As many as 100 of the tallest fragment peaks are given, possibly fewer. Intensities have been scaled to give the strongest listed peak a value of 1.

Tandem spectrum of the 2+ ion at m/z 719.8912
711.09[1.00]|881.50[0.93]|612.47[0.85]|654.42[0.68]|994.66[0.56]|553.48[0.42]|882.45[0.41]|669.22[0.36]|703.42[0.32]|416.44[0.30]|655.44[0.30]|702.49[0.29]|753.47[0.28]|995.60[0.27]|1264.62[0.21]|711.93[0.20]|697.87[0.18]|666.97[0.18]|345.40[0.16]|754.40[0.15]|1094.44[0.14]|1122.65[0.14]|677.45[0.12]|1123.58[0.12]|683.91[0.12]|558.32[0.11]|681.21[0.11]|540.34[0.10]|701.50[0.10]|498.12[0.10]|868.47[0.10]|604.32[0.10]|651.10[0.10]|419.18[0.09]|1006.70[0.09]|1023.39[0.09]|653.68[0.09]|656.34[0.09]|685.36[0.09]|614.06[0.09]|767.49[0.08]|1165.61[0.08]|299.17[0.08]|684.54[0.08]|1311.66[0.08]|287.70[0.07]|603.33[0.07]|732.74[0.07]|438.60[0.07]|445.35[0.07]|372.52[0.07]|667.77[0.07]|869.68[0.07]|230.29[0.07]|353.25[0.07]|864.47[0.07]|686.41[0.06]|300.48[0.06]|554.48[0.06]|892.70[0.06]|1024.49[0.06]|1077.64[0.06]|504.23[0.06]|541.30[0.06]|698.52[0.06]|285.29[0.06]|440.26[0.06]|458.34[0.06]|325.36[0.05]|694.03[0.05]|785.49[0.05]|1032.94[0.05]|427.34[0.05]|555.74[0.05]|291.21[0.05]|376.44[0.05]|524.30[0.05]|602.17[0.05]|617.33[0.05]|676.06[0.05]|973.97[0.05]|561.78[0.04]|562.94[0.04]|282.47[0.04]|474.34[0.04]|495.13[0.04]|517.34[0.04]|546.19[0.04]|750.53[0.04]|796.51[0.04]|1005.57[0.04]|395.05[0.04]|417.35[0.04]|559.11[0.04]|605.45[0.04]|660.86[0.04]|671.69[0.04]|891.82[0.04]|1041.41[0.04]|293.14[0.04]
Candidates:
1. TNTQIQVTHAAVR | 99%
PTMs: none | Formula: C60H103N21O20 | Monoisotopic mass: 1437.7688 Da | Error: -0.7 ppm | Matched intensity: 63% | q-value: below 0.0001 | Order not fixed by the main ion series: T1-N2
Identified fragments: 345.40 y3 +AVR; 416.44 y4 +A; 553.48 y5 +H; 654.42 y6 +T; 753.47 y7 +V; 881.50 y8 +Q; 994.66 y9 +I; 498.12 y9++; 1122.65 y10 +Q; 612.47 y11++ +T; 445.35 b4; 558.32 b5 +I; 785.49 b7 +QV; 1023.39 b9 +TH; 1094.44 b10 +A; 1165.61 b11 +A; 1264.62 b12 +V; 864.47 y8-NH3; 299.17 b3-H2O; 427.34 b4-H2O; 540.34 b5-H2O; 767.49 b7-H2O; 868.47 b8-H2O; 1005.57 b9-H2O; 1077.64 b10-NH3; 669.22 y12++ or b6-NH3; 711.09 precursor-H2O++; 554.48 y5 iso1; 655.44 y6 iso1; 754.40 y7 iso1; 882.45 y8 iso1; 995.60 y9 iso1; 1024.49 b9 iso1; 1123.58 y10 iso1

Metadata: Species in the dataset: Bathymodiolus thermophilus and Bathymodiolus azoricus. Recorded for this sample: material: gill tissue. The protease used was trypsin. Fragment m/z values are accurate only to about 0.5.